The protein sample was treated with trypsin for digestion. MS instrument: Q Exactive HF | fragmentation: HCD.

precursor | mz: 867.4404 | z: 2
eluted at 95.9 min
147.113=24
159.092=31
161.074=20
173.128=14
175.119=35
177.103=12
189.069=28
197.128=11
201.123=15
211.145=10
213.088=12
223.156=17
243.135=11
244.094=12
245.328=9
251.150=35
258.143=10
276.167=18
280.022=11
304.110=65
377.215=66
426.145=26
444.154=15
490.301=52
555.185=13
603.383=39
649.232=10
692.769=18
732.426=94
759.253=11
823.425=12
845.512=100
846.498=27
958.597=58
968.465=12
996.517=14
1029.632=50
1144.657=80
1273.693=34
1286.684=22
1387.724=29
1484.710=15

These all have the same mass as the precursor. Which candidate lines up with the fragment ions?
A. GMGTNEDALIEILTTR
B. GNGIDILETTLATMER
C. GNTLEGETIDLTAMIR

A.

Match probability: 0.99
Fragment annotation:
845.512  y7
732.426  y6
1144.657  y10
377.215  y3
958.597  y8
490.301  y4
1029.632  y9
603.383  y5
175.119  y1
1273.693  y11
1387.724  y12
189.069  b2
161.074  a2
276.167  y2
444.154  b5-NH3
244.094  int. NE
759.253  b8-NH3
243.135  int. IE